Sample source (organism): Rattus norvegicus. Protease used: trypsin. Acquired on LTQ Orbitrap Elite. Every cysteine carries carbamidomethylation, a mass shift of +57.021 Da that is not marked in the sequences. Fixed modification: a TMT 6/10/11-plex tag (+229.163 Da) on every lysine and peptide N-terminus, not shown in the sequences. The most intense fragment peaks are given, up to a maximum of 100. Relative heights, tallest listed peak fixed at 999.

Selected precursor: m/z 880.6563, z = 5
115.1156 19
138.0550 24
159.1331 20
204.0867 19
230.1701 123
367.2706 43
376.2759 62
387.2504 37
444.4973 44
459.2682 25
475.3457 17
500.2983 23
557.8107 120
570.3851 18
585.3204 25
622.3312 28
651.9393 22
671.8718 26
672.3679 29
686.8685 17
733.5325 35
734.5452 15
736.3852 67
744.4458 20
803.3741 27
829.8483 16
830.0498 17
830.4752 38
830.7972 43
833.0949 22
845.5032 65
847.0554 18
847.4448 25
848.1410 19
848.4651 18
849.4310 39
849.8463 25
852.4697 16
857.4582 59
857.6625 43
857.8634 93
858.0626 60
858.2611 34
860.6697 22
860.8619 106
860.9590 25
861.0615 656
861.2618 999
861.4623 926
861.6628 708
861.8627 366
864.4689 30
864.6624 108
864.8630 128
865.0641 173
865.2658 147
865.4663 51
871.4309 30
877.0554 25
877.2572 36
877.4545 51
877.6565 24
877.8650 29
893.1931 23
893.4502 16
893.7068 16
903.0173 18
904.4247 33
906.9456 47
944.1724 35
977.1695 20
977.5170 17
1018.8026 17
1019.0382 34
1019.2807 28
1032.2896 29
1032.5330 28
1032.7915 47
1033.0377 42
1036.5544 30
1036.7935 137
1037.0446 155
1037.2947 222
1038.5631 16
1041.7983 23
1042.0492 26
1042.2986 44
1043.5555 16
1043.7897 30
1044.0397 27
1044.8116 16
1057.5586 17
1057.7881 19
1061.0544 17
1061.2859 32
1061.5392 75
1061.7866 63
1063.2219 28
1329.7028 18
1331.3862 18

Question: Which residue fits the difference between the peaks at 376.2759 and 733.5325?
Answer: The residue matching the gap of 357.2566 is lysine (K) with a TMT 6/10/11-plex tag, residue mass 357.2579.

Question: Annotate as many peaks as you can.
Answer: 376.2759 is y1 | 733.5325 is y2 | 367.2706 is y2(2+) | 651.9393 is y5(2+) | 845.5032 is y8(2+) | 903.0173 is y9(2+) | 387.2504 is b3(2+) | 500.2983 is b5(2+) | 557.8107 is b6(2+) | 622.3312 is b7(2+) | 671.8718 is b8(2+) | 736.3852 is b9(2+) | 849.4310 is b11(2+) | 906.9456 is b12(2+) | 977.5170 is y10-H2O(2+) | 861.0615 is precursor-H3PO4(5+) | 877.0554 is precursor-H2O(5+) | 877.2572 is precursor-NH3(5+) | 230.1701 is whole tag | 672.3679 is b8(2+) 13C | 861.2618 is precursor-H3PO4(5+) 13C | 861.4623 is precursor-H3PO4(5+) 13C2 | 861.6628 is precursor-H3PO4(5+) 13C3 | 877.4545 is precursor-NH3(5+) 13C | 877.6565 is precursor-NH3(5+) 13C2 | 877.8650 is precursor-NH3(5+) 13C3

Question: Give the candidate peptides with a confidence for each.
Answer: EGKPEDEVEPEDEEKS[Phospho]DEEEKPDKK
Conf.: very high
Competing matches: none

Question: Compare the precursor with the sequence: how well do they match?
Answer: The m/z calculates to 880.6559, so the error is +0.4 ppm.